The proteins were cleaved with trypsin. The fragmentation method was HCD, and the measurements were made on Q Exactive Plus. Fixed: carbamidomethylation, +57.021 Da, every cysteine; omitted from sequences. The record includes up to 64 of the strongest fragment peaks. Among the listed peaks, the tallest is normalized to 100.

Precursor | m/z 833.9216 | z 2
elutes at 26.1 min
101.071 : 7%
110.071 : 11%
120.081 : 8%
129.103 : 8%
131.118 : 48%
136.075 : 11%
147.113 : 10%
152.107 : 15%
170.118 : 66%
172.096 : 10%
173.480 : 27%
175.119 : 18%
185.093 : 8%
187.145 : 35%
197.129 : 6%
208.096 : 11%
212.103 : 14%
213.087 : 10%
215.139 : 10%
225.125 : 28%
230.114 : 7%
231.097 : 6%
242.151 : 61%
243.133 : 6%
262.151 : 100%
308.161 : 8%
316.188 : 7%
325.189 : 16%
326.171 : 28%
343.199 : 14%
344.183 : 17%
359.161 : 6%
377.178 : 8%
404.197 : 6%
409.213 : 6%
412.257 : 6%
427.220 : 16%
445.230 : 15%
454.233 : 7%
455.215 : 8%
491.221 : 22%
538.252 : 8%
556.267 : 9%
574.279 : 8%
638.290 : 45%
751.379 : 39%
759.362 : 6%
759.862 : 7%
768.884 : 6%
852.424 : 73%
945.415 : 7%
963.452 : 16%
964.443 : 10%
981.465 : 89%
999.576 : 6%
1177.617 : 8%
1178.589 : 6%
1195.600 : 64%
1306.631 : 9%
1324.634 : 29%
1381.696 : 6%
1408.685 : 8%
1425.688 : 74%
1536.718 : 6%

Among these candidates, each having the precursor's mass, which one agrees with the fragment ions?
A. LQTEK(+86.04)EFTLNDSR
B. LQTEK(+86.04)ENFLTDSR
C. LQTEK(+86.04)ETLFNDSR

Option C. Tally of matched b and y ions: 11 for A, 10 for B and 13 for C.

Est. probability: 90%
Identified fragments:
- 101.071: immonium Q
- 120.081: immonium F
- 175.119: y1
- 187.145: TL-28 internal
- 197.129: TL-18 internal
- 212.103: QT-18 internal
- 213.087: TE-18 internal
- 215.139: TL internal
- 225.125: b2-17
- 230.114: QT internal
- 231.097: TE internal
- 242.151: b2
- 262.151: y2
- 316.188: EK(+86.04)-28 internal
- 325.189: b3-18
- 326.171: b3-17
- 343.199: b3
- 344.183: EK(+86.04) internal
- 377.178: y3
- 427.220: TEK(+86.04)-18 internal
- 445.230: TEK(+86.04) internal
- 454.233: b4-18
- 455.215: b4-17
- 491.221: y4
- 638.290: y5
- 751.379: y6
- 852.424: y7
- 963.452: y8-18
- 964.443: y8-17
- 981.465: y8
- 1195.600: y9
- 1306.631: y10-18
- 1324.634: y10
- 1425.688: y11
- 1536.718: y12-17